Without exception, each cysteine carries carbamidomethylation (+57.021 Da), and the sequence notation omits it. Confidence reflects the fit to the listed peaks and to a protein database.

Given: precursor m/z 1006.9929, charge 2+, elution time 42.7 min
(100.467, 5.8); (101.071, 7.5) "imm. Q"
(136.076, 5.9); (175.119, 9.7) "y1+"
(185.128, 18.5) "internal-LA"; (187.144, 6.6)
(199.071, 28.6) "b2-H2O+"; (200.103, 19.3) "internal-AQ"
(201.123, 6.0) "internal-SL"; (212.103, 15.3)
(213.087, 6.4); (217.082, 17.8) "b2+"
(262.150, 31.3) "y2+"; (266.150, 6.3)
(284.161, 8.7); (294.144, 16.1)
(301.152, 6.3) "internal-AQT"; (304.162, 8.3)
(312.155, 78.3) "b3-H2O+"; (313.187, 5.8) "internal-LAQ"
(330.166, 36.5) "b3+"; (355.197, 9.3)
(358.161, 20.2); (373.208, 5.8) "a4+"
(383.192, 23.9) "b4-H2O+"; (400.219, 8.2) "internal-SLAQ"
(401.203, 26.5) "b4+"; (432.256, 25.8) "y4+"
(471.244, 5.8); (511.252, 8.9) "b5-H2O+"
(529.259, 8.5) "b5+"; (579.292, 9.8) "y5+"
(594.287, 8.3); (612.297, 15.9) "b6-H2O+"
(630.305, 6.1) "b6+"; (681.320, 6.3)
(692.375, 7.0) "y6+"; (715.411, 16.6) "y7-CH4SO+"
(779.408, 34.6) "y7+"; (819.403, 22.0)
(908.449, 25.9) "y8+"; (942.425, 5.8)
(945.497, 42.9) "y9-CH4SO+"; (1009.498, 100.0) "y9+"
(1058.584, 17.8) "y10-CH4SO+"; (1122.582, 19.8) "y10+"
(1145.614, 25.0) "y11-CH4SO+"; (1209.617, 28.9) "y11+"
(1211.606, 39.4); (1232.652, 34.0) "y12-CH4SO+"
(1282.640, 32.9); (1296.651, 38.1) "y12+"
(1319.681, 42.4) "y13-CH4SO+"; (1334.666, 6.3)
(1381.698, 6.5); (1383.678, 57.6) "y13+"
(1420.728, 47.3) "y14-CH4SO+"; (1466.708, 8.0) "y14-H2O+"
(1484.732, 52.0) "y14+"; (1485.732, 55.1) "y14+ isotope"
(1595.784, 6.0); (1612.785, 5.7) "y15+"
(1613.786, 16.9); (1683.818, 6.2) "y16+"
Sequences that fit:
  ESLAQTSSSITESLM(+15.99)GISR (confidence 99%)
Mods: oxidation on M15
Precursor mass error: -1.0 ppm
Explained intensity: 80%
Bond coverage: 16 of 18
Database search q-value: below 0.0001
Source protein: Vesicle transport protein SEC20 (Bnip1, Q6QD59)
Location: 129-147
Stretches of unproven order: E1-S2, G16-I17

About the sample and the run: The material is from Mus musculus. Sample details: strain: NIH3T3; material: cell lysate; extract: biotinylated 20(S)-hydroxycholesterol probe pulldown. Protein digestion was performed with trypsin. Fragmentation was carried out by HCD.